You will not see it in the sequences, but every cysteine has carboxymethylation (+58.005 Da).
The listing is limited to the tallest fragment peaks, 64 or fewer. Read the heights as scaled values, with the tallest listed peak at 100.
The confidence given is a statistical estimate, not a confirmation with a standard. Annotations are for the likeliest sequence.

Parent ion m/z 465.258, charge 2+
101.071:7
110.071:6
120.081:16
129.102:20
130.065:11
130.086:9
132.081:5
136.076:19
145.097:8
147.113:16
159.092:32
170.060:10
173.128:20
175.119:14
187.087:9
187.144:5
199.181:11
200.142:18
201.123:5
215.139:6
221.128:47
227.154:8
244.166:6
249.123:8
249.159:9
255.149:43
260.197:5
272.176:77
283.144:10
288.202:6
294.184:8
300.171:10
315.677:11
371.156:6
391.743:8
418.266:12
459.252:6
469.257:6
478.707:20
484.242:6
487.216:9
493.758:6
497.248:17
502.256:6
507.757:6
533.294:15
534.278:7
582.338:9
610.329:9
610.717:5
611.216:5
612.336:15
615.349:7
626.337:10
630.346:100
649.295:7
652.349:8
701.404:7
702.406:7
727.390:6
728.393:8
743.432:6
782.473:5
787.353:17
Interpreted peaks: 129.102 y1-H2O, 130.086 y1-NH3, 147.113 y1, 159.092 imm. W, 272.176 a2, 300.171 b2, 315.677 y5(2+), 484.242 PEKE internal, 533.294 y4, 612.336 y5-H2O, 630.346 y5, 743.432 y6
Candidate: WLPEKEK [very likely]
Modified residues: none
Molecular formula: C44H68N10O12
Intensity explained: 37%
Cleavages seen: 4 of 6
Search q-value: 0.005
Observed mass: 928.501 Da
Residues whose order the peaks leave open: E4-E6

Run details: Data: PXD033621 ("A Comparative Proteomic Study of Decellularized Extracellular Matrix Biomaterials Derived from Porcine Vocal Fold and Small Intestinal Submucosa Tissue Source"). Organism: Sus scrofa. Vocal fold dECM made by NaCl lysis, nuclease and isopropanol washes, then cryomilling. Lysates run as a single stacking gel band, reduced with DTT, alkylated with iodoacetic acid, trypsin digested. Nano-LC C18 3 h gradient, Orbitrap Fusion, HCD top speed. Conditions of this sample: material: vocal fold; treatment: native (not decellularized). Digestion was done with trypsin. Acquisition instrument: Orbitrap Fusion.